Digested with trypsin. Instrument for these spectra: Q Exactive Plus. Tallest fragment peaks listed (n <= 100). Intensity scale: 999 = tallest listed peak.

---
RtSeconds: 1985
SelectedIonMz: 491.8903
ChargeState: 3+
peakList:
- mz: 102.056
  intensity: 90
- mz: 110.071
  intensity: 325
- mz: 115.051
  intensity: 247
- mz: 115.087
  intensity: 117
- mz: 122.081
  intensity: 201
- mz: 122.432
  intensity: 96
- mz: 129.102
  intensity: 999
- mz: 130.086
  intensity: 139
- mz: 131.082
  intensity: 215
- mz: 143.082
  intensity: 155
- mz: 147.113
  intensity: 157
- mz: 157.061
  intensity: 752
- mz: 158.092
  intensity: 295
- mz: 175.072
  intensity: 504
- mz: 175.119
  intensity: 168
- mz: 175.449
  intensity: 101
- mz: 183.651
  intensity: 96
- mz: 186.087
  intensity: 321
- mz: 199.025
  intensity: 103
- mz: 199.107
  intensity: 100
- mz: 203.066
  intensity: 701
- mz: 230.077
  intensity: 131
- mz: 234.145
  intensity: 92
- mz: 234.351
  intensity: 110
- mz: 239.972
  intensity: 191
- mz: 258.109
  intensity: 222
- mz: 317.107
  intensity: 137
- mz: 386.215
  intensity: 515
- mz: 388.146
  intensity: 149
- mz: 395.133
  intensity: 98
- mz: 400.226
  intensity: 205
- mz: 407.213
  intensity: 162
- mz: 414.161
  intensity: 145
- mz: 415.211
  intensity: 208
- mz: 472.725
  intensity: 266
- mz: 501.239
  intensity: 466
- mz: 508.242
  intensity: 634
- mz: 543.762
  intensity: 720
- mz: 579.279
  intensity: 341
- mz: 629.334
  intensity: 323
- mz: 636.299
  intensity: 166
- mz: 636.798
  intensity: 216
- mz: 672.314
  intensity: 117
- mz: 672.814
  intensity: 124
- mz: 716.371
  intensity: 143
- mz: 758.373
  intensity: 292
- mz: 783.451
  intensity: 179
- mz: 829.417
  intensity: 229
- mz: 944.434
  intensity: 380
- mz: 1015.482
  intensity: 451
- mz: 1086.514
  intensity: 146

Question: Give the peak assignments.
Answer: 175.119 -> y1 | 386.215 -> y4 | 501.239 -> y5 | 629.334 -> y6 | 758.373 -> y7 | 829.417 -> y8 | 415.211 -> y8++ | 944.434 -> y9 | 472.725 -> y9++ | 1015.482 -> y10 | 508.242 -> y10++ | 1086.514 -> y11 | 543.762 -> y11++ | 579.279 -> y12++ | 636.299 -> y13++ | 203.066 -> b2 | 317.107 -> b3 | 388.146 -> b4 | 158.092 -> y1-NH3 | 175.072 -> a2 | 115.051 -> int. GG | 115.087 -> int. AA-CO | 143.082 -> int. AA | 186.087 -> int. NA | 230.077 -> int. DN | 258.109 -> int. AAD | 102.056 -> Imm-E | 636.798 -> y13++ isotope

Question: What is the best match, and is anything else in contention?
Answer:
1. SDNAAADAEKDGGPR (confidence 99%)

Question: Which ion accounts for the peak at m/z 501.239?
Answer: The m/z 501.239 peak is y5, meaning the last 5 residues (DGGPR), charge 1+.

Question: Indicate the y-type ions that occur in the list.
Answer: y1, y4, y5, y6, y7, y8, y9, y10, y11, y12 and y13.

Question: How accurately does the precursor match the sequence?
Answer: We calculate m/z 491.8903, so the error is -0.1 ppm.